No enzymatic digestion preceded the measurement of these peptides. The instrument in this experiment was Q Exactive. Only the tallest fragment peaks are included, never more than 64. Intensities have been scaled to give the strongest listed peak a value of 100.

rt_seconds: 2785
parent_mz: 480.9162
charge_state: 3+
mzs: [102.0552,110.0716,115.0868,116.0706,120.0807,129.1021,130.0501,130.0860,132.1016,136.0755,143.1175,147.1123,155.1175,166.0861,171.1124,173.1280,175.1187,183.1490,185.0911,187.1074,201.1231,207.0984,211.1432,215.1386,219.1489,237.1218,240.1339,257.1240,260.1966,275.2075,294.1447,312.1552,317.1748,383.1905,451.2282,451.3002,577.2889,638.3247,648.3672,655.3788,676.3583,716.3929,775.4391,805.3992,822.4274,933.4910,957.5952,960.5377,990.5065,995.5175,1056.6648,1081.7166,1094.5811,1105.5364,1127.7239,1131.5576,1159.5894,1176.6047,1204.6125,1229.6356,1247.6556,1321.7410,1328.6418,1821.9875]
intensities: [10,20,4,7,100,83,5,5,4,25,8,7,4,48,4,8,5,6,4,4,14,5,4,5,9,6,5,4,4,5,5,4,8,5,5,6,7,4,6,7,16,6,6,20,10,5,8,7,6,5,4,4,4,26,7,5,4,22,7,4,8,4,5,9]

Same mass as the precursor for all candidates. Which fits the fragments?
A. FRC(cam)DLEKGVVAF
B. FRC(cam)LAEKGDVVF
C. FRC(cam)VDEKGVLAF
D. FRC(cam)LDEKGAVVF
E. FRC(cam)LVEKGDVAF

Selected: E, FRC(cam)LVEKGDVAF.

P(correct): 0.99
Peaks accounted for:
166.0861 → y1 +F
237.1218 → y2 +A
383.1905 → y7^2+
577.2889 → b4
676.3583 → b5 +V
805.3992 → b6 +E
933.4910 → b7 +K
990.5065 → b8 +G
1105.5364 → b9 +D
1204.6125 → b10 +V
638.3247 → b11^2+ +A
102.0552 → immonium E
120.0807 → immonium F